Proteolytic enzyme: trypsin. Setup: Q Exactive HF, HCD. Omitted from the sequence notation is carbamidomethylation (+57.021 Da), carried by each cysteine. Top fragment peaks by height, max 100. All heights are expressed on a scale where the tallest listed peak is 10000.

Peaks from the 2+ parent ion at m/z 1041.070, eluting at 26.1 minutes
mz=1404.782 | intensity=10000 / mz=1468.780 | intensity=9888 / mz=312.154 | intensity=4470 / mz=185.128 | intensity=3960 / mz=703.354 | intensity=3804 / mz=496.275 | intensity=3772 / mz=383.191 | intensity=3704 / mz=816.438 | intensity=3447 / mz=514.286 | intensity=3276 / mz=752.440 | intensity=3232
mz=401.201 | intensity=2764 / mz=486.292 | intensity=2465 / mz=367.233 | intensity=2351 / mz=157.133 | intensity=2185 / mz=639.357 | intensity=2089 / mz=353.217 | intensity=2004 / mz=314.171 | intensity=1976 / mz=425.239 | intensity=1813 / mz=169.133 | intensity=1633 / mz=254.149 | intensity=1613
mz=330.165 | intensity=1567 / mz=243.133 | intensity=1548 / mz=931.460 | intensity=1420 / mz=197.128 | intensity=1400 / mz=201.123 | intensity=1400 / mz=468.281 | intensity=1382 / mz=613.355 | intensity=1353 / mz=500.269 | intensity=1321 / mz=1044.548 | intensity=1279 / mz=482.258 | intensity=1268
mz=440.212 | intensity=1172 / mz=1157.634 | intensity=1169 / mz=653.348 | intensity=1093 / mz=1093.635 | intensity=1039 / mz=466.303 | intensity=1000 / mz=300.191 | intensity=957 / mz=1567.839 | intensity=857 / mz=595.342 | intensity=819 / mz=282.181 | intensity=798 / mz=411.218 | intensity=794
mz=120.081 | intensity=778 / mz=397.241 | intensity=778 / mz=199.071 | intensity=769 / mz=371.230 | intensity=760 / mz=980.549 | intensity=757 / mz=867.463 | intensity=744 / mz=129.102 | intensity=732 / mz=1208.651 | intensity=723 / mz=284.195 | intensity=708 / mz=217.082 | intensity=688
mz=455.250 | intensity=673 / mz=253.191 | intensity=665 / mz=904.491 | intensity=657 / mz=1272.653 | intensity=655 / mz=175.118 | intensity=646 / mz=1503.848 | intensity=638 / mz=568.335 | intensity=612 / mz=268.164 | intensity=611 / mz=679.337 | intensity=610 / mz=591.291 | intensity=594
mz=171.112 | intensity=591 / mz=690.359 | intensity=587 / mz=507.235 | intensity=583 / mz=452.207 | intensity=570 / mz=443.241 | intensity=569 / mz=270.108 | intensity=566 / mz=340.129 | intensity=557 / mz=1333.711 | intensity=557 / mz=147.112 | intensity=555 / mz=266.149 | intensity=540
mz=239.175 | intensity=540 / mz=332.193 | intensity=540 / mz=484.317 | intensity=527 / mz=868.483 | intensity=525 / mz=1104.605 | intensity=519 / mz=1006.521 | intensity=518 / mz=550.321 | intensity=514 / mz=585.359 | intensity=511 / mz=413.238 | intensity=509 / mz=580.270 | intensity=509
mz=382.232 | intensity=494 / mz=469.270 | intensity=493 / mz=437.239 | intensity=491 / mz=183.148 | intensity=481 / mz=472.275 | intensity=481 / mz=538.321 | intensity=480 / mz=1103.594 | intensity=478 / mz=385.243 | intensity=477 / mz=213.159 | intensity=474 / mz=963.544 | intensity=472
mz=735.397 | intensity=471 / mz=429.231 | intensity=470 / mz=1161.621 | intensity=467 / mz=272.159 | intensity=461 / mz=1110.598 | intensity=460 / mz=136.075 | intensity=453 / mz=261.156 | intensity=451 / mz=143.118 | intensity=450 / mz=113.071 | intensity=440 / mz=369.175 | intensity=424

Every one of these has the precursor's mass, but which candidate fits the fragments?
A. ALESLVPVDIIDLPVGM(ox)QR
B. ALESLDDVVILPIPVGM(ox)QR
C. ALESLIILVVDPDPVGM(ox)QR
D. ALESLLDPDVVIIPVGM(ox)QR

A fits best. Matched fragment ions of the b and y series: 15 for A, 9 for B, 8 for C and 9 for D.

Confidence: secure, 99%
Fragment assignments:
157.133 → a2
175.118 → y1
185.128 → b2
254.149 → PVG internal
282.181 → SLV-18 internal
300.191 → SLV internal
312.154 → PVD internal
314.171 → b3
330.165 → LES internal
367.233 → LPVG internal
383.191 → b4-18
397.241 → SLVP internal
401.201 → b4
425.239 → PVDI internal
429.231 → ESLV internal
486.292 → a5
496.275 → b5-18
507.235 → y4
514.286 → b5
538.321 → PVDII internal
585.359 → a6
595.342 → b6-18
613.355 → b6
639.357 → y6-64
653.348 → PVDIID internal
703.354 → y6
752.440 → y7-64
816.438 → y7
867.463 → y8-64
931.460 → y8
980.549 → y9-64
1044.548 → y9
1093.635 → y10-64
1157.634 → y10
1272.653 → y11
1404.782 → y13-64
1468.780 → y13
1503.848 → y14-64
1567.839 → y14